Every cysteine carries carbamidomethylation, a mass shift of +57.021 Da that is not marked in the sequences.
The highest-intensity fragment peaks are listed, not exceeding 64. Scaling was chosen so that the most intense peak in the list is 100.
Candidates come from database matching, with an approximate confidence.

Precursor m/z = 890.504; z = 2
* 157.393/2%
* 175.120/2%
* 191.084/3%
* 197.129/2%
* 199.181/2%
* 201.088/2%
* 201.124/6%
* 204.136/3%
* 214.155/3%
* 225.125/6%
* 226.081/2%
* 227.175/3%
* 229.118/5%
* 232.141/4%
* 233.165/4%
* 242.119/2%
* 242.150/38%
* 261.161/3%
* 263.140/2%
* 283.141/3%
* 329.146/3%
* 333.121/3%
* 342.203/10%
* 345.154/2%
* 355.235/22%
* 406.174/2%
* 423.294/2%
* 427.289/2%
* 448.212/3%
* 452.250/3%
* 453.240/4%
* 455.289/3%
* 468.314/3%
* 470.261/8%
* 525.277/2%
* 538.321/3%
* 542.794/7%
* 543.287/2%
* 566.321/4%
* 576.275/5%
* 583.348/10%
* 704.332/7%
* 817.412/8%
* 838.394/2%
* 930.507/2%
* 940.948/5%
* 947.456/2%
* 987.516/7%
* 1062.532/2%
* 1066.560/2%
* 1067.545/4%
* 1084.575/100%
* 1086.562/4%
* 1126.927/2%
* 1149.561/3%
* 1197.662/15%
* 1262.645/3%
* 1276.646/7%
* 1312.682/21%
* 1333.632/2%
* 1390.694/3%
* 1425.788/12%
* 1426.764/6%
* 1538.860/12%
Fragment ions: 175.120 = y1 | 232.141 = y2 | 448.212 = y4 | 576.275 = y6 | 704.332 = y7 | 817.412 = y8 | 930.507 = y9 | 987.516 = y10 | 1084.575 = y11 | 542.794 = y11(2+) | 1197.662 = y12 | 1312.682 = y13 | 1425.788 = y14 | 1538.860 = y15 | 242.150 = b2 | 355.235 = b3 | 468.314 = b4 | 583.348 = b5 | 1066.560 = y11-18 | 1067.545 = y11-17 | 225.125 = b2-17 | 566.321 = b5-17 | 214.155 = a2 | 199.181 = internal LL-28 | 201.124 = internal LD-28 | 227.175 = internal LL | 229.118 = internal LD | 342.203 = internal LLD | 455.289 = internal LLDL | 470.261 = internal QLLD
Top hit: IQLLDLPGIIQGASEGR (0.99)
Formula: C78H134N22O25; Calculated mass: 1778.9890 Da; Cleavages seen: 13 of 16; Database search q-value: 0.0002; Stretches of unproven order: I1-Q2, G12-A13, S14-E15

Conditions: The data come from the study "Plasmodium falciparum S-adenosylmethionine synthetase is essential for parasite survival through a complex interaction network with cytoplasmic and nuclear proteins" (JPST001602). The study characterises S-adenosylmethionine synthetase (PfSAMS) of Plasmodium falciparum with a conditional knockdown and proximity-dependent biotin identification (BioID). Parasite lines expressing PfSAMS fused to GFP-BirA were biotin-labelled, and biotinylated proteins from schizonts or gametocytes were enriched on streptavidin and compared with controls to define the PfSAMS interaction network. Sample conditions: organism: Plasmodium falciparum; strain: NF54; extract: streptavidin pull-down of biotinylated proteins; method: nanoLC-MS/MS Orbitrap Exploris 480 DDA positive mode. Enzyme: trypsin. Fragmentation | HCD.